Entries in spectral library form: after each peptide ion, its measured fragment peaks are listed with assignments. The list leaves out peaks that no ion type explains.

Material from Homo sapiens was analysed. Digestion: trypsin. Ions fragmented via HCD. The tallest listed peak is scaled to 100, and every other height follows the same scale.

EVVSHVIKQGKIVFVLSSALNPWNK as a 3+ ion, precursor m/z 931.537
  129.103 [16] <y1-H2O>
  201.125 [25] <a2>
  219.151 [10] <internal VF-CO>
  229.120 [27] <b2>
  247.145 [9] <internal VF>
  261.157 [29] <y2>
  284.141 [16] <internal PW>
  324.168 [20] <internal VSH>
  398.184 [18] <internal NPW>
  524.289 [12] <a5>
  534.268 [20] <b5-H2O>
  544.291 [100] <y4>
  552.283 [26] <b5>
  594.351 [9] <b11-H2O 2+>
  603.357 [26] <b11 2+>
  633.342 [14] <b6-H2O>
  650.895 [23] <b12-H2O 2+>
  651.346 [36] <b6>
  658.331 [29] <y5>
  659.899 [38] <b12 2+>
  700.429 [10] <b13-H2O 2+>
  700.927 [12] <b13-NH3 2+>
  709.432 [41] <b13 2+>
  709.936 [42] <b13 2+ isotope>
  746.424 [10] <b7-H2O>
  764.437 [31] <b7>
  771.421 [24] <y6>
  773.963 [14] <b14-H2O 2+>
  782.968 [37] <b14 2+>
  823.496 [14] <b15-H2O 2+>
  832.504 [52] <b15 2+>
  842.462 [18] <y7>
  880.541 [10] <b16-NH3 2+>
  889.047 [35] <b16 2+>
  925.873 [10] <p-NH3 3+>
  929.493 [31] <y8>
  1002.585 [14] <b9-H2O>
  1003.591 [16] <b9-H2O isotope>
  1011.602 [11] <b19 2+>
  1016.521 [79] <y9>
  1125.164 [15] <b21 2+>
  1125.662 [36] <b21 2+ isotope>
  1129.606 [51] <y10>
  1228.681 [25] <y11>
  1375.759 [23] <y12>
  1474.826 [9] <y13>
Posterior probability: 99%

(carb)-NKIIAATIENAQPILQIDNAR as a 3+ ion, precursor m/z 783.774
  101.072 [8] <immonium Q>
  102.056 [5] <immonium E>
  158.094 [6] <y1-NH3>
  175.120 [10] <y1>
  183.150 [22] <internal PI-CO>
  186.089 [8] <internal NA>
  187.145 [10] <internal TI-CO>
  200.104 [6] <internal AQ>
  211.146 [16] <internal PI>
  215.141 [7] <internal TI>
  226.084 [11] <internal EN-H2O>
  227.177 [4] <internal II>
  243.136 [4] <internal IE>
  244.095 [9] <internal EN>
  269.125 [13] <b2-NH3>
  286.152 [33] <b2>
  297.121 [12] <internal ENA-H2O>
  314.147 [5] <internal NAQ>
  315.130 [7] <internal ENA>
  324.229 [4] <internal PIL>
  357.179 [5] <internal IEN>
  360.201 [17] <y3>
  371.240 [6] <a3>
  382.209 [8] <b3-NH3>
  399.236 [21] <b3>
  425.764 [10] <b8-H2O 2+>
  434.768 [5] <b8 2+>
  452.290 [8] <internal QPIL>
  475.229 [12] <y4>
  499.292 [7] <b9 2+>
  512.325 [9] <b4>
  520.302 [20] <y9 2+>
  575.328 [8] <y10-H2O 2+>
  583.357 [5] <b5>
  588.313 [16] <y5>
  591.827 [8] <b11 2+>
  637.370 [5] <b6-NH3>
  654.404 [7] <b6>
  716.373 [20] <y6>
  737.437 [14] <b7-H2O>
  755.446 [11] <b7>
  829.456 [27] <y7>
  851.510 [5] <b8-NH3>
  942.537 [5] <y8>
  997.567 [5] <b9>
  1039.596 [100] <y9>
  1150.627 [5] <y10-NH3>
  1167.657 [6] <y10>
Posterior probability: 99%